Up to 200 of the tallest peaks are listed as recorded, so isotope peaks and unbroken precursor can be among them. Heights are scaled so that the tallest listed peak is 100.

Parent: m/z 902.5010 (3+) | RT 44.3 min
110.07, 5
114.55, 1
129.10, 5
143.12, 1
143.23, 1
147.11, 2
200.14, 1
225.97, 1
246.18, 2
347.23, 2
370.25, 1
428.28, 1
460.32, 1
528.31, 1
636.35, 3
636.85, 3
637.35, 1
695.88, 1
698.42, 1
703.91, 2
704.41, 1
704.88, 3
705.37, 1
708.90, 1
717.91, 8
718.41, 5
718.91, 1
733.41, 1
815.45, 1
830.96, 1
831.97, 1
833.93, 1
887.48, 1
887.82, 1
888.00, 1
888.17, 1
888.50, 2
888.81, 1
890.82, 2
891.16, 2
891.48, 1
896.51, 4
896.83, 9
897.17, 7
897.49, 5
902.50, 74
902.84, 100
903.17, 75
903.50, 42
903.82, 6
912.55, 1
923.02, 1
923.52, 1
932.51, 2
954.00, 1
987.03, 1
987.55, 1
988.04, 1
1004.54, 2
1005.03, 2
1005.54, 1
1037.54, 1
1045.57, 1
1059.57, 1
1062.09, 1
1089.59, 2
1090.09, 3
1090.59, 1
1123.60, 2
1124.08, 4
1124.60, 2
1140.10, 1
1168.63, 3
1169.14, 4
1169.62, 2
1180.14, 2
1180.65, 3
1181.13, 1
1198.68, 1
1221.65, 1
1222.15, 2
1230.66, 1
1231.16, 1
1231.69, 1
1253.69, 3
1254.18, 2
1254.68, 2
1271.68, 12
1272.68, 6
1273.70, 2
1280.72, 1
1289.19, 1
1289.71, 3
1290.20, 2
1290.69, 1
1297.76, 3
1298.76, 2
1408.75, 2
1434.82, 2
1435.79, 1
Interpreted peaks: 147.11 y1+, 246.18 y2+, 347.23 y3+, 460.32 y4+, 733.41 y7+, 932.51 y9+, 1045.57 y10+, 1271.68 y12+, 636.35 y12++, 1408.75 y13+, 704.88 y13++, 954.00 y18++, 1004.54 y19++, 1089.59 y21++, 1168.63 y23++, 1253.69 y25++, 1289.19 y26++, 200.14 b2+, 370.25 b4+, 528.31 b6+, 698.42 b8+, 912.55 b10+, 1198.68 b13+, 1297.76 b14+, 1434.82 b15+, 717.91 b15++, 830.96 b17++, 887.48 b18++, 923.02 b19++, 987.03 b20++, 1123.60 b23++, 1180.14 b24++, 1230.66 b25++, 129.10 y1-H2O+, 695.88 y13-H2O++, 1180.65 b13-H2O+, 1280.72 b14-NH3+, 708.90 b15-H2O++, 1221.65 b25-H2O++, 896.51 prec-H2O+++, 896.83 prec-NH3+++, 902.50 prec+++, 110.07 immonium H, 636.85 y12++ M+1, 637.35 y12++ M+2, 705.37 y13++ M+1, 718.41 b15++ M+1, 718.91 b15++ M+2, 897.17 prec-NH3+++ M+1, 902.84 prec+++ M+1, 903.17 prec+++ M+2, 903.50 prec+++ M+3, 923.52 b19++ M+1, 1005.03 y19++ M+1, 1005.54 y19++ M+2, 1090.09 y21++ M+1, 1090.59 y21++ M+2, 1169.14 y23++ M+1, 1222.15 b25-H2O++ M+1, 1231.16 b25++ M+1, 1254.18 y25++ M+1, 1254.68 y25++ M+2, 1272.68 y12+ M+1, 1298.76 b14+ M+1
Suggested sequence: KAGLGTGLTLQGTVHPELAQSGELTVK (confidence 99%)
PTMs: none
Theoretical neutral mass: 2704.4759 Da
Precursor error: +1.9 ppm
Share of listed intensity explained: 89%
Residues whose order the peaks leave open: G3-L4, G5-T6, G7-L8, Q11-T13, P16-E17, S21-E23

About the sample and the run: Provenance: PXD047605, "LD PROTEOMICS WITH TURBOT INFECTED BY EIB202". In terms of species, the sample is from Scophthalmus maximus. Protease for the digest: trypsin. Precursors were fragmented using HCD; instrument: Q Exactive HF.